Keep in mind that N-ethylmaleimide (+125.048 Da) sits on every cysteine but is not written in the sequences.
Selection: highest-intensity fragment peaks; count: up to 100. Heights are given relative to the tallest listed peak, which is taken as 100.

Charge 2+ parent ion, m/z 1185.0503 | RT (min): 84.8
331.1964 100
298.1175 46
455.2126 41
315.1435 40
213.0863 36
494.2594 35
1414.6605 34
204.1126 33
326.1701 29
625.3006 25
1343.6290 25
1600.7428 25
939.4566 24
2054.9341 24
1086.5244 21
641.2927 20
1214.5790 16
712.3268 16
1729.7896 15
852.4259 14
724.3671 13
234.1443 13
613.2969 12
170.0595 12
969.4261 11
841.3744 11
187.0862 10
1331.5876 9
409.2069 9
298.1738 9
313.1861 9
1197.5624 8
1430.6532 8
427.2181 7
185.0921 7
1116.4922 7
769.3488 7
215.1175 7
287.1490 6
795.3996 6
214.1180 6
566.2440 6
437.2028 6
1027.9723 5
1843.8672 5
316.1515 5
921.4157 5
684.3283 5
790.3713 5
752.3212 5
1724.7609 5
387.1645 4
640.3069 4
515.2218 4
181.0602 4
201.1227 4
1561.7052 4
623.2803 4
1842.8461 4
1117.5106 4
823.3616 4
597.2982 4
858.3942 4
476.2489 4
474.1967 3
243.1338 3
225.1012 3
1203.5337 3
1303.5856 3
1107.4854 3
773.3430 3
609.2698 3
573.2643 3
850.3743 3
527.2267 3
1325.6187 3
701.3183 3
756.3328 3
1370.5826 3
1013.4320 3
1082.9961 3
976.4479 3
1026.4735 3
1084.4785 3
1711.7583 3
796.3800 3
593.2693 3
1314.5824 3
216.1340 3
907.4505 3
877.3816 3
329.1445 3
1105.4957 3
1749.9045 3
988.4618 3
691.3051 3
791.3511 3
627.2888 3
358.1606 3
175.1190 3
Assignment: WQPDIEWAEQFSGAVMYPSK
Assignment confidence: 99%
Monoisotopic mass: 2368.0834 Da | Share of listed intensity explained: 70% | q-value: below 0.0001 | Observed mass: 2368.086 Da
Annotation:
* 185.0921 = internal-PS
* 213.0863 = internal-PD
* 216.1340 = y2-H2O+
* 234.1443 = y2+
* 243.1338 = internal-IE
* 287.1490 = a2+
* 298.1175 = b2-NH3+
* 313.1861 = y3-H2O+
* 315.1435 = b2+
* 326.1701 = internal-PDI
* 329.1445 = internal-AEQ
* 331.1964 = y3+
* 358.1606 = internal-DIE
* 387.1645 = internal-EWA
* 455.2126 = internal-PDIE
* 476.2489 = y4-H2O+
* 494.2594 = y4+
* 515.2218 = internal-WAEQ
* 527.2267 = b4+
* 623.2803 = b5-NH3+
* 625.3006 = y5+
* 640.3069 = b5+
* 641.2927 = internal-PDIEW
* 712.3268 = internal-PDIEWA
* 724.3671 = y6+
* 752.3212 = b6-NH3+
* 769.3488 = b6+
* 795.3996 = y7+
* 852.4259 = y8+
* 939.4566 = y9+
* 1026.4735 = b8+
* 1027.9723 = y18++
* 1082.9961 = y19-H2O++
* 1086.5244 = y10+
* 1197.5624 = y11-NH3+
* 1214.5790 = y11+
* 1325.6187 = y12-H2O+
* 1343.6290 = y12+
* 1414.6605 = y13+
* 1600.7428 = y14+
* 1711.7583 = y15-H2O+
* 1729.7896 = y15+
* 2054.9341 = y18+

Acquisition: Sample species: Rattus norvegicus. Digestion enzyme: trypsin. Spectra from Q Exactive HF.